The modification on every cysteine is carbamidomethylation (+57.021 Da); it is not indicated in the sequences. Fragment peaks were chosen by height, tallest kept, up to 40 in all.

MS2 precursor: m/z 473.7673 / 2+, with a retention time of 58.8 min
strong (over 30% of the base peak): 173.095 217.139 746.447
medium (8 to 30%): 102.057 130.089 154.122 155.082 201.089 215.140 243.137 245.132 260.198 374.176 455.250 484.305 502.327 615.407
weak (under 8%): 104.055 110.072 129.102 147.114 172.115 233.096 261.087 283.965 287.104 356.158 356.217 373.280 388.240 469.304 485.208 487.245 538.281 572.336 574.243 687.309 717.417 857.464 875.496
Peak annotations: y1 +K = 147.114 | y2 +L = 260.198 | y3 +I = 373.280 | y4 +E = 502.327 | y5 +L = 615.407 | y6 +M = 746.447 | y7 +E = 875.496 | b2 +AE = 201.089 | y1-H2O = 129.102 | y1-NH3 = 130.089 | a2 = 173.095 | internal-LE-CO = 215.140 | internal-ML-CO = 217.139 | internal-LE = 243.137 | internal-ML = 245.132 | internal-LEI = 356.217 | internal-EML = 374.176 | internal-LEIL = 469.304 | immonium E = 102.057 | immonium M = 104.055
First choice: AEMLEILK, probability 0.99
Modifications: none
Formula: C42H75N9O13S
Intensity explained: 77%
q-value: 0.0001
Neutral mass: 945.520 Da
Stretches of unproven order: none

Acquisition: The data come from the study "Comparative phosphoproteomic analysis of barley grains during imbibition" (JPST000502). Sample conditions: organism: Hordeum vulgare; strain: Golden Promise; material: embryo; extract: phosphopeptide enrichment (HAMMOC, titania). Enzymatic digestion was performed using trypsin. The peptides were measured on TripleTOF 5600.